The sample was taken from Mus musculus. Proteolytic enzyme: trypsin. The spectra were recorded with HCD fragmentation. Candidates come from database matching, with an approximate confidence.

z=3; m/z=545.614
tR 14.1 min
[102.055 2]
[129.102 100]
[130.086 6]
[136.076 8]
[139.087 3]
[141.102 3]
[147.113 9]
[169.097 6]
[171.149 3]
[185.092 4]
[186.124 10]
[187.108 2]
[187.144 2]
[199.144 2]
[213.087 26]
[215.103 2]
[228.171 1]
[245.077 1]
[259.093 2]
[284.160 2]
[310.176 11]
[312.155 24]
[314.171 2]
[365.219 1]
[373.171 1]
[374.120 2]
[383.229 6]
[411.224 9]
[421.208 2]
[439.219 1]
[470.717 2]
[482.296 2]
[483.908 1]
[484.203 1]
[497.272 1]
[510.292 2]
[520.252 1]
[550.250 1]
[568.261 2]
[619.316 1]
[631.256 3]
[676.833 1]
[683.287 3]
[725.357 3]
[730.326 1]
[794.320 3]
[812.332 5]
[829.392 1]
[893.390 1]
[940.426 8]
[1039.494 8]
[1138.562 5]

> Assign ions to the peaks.
147.113 -> y1 +K | 310.176 -> y2 +Y | 439.219 -> y3 +E | 568.261 -> y4 +E | 683.287 -> y5 +D | 812.332 -> y6 +E | 940.426 -> y7 +K | 470.717 -> y7^2 | 1039.494 -> y8 +V | 520.252 -> y8^2 | 1138.562 -> y9 +V | 619.316 -> y10^2 +V | 676.833 -> y11^2 +D | 725.357 -> y12^2 +P | 483.908 -> y12^3 | 186.124 -> b2 +GK | 497.272 -> b5 +PDV | 129.102 -> y1-H2O | 130.086 -> y1-NH3 | 421.208 -> y3-H2O | 550.250 -> y4-H2O | 794.320 -> y6-H2O | 169.097 -> b2-NH3 | 312.155 -> internal PDV | 314.171 -> internal DVV | 373.171 -> internal KED | 374.120 -> internal EDE | 411.224 -> internal PDVV | 510.292 -> internal PDVVV | 102.055 -> imm. E | 136.076 -> imm. Y

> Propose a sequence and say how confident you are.
GKPDVVVKEDEEYK - high, 99%